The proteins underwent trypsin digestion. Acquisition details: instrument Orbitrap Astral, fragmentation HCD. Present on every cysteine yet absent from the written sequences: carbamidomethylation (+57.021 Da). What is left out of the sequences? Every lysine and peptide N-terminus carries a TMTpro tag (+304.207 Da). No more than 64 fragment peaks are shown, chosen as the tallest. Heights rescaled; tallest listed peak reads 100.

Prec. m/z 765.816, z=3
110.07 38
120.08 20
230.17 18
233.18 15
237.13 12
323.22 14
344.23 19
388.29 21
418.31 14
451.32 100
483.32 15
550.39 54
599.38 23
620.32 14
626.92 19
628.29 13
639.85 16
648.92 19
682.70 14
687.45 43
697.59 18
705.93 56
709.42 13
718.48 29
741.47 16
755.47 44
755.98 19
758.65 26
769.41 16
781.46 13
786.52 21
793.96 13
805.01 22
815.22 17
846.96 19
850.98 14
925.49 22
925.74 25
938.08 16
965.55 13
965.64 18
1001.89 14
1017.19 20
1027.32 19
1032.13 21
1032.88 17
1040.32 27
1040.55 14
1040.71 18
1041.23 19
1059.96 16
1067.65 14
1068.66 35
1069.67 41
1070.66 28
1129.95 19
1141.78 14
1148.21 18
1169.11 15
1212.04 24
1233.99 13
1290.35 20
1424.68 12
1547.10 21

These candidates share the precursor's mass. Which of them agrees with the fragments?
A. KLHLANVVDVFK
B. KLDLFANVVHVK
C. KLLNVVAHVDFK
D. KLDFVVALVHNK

KLDLFANVVHVK, listed as B. The number of matched b and y ions is 1 for A, 12 for B, 1 for C and 3 for D.

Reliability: 99%
Explained peaks: 451.32 (y1), 550.39 (y2), 687.45 (y3), 344.23 (y3 2+), 786.52 (y4), 1070.66 (y7), 965.64 (b3), 483.32 (b3 2+), 648.92 (b6 2+), 705.93 (b7 2+), 755.47 (b8 2+), 805.01 (b9 2+), 110.07 (immonium H), 120.08 (immonium F)